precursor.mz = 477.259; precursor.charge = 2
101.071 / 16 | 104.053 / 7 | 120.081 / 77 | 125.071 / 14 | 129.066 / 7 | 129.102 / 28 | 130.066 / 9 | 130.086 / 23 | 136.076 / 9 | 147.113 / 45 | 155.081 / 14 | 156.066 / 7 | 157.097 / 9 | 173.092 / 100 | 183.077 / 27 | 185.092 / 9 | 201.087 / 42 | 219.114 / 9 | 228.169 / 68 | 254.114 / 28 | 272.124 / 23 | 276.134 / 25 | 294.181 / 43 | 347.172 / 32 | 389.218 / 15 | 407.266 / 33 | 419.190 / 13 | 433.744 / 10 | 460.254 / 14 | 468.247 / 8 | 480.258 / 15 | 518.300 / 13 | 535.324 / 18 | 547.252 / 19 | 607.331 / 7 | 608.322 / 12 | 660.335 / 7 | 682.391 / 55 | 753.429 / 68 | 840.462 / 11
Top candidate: (+26.02)-SSAFQLFK
Confidence in the match: probable
Matched intensity: 79%
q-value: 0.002
Organism: Equus caballus
Stretches of unproven order: none
Peak identities: 147.113: y1+ +K; 294.181: y2+ +F; 407.266: y3+ +L; 535.324: y4+ +Q; 682.391: y5+ +F; 753.429: y6+ +A; 840.462: y7+ +S; 201.087: b2+ +(+26.02)-SS; 272.124: b3+ +A; 419.190: b4+ +F; 547.252: b5+ +Q; 660.335: b6+ +L; 129.102: y1-H2O+; 130.086: y1-NH3+; 518.300: y4-NH3+; 183.077: b2-H2O+; 254.114: b3-H2O+; 173.092: a2+; 219.114: internal AF; 276.134: internal FQ; 347.172: internal AFQ; 389.218: internal FQL; 460.254: internal AFQL; 101.071: Q immonium; 120.081: F immonium

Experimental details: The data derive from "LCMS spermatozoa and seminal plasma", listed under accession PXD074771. The sample comes from Equus caballus. Conditions of this sample: material: spermatozoa (semen pellet). The peptides come from proteins digested with trypsin. Tandem mass spectra were obtained on Q Exactive HF by means of HCD fragmentation.